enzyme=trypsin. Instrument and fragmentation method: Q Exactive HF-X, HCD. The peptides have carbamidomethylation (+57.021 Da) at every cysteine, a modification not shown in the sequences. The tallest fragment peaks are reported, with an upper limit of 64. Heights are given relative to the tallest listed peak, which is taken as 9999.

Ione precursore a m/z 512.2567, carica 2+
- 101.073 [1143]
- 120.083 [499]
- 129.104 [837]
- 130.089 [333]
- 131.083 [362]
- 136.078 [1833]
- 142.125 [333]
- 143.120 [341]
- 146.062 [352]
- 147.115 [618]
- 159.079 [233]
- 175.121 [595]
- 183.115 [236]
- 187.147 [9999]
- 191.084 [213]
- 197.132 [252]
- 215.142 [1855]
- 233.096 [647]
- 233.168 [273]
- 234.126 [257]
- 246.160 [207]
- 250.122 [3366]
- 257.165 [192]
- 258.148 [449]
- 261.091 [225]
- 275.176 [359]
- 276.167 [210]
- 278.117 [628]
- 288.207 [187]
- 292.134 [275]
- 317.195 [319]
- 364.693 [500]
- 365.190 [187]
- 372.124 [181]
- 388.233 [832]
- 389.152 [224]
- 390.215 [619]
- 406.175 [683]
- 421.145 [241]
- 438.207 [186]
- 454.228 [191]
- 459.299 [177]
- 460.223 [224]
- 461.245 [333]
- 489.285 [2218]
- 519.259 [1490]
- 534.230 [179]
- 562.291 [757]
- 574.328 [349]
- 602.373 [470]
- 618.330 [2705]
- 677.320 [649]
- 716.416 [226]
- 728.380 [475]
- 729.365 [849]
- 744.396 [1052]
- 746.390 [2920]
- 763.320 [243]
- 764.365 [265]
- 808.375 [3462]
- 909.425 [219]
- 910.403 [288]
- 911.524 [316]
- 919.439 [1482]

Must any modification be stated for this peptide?
No, there is none to report.

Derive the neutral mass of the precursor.
Using (m/z − 1.00728) × 2, the mass is 1022.499 Da.

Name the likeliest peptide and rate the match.
NYQVENTR
Match confidence: 0.99

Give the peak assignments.
175.121 is y1; 276.167 is y2; 390.215 is y3; 519.259 is y4; 618.330 is y5; 746.390 is y6; 278.117 is b2; 406.175 is b3; 728.380 is y6-H2O; 729.365 is y6-NH3; 364.693 is y6-H2O(2+); 261.091 is b2-NH3; 389.152 is b3-NH3; 250.122 is a2; 101.073 is Q immonium; 136.078 is Y immonium

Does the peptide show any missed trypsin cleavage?
None present.

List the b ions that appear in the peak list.
b2 and b3.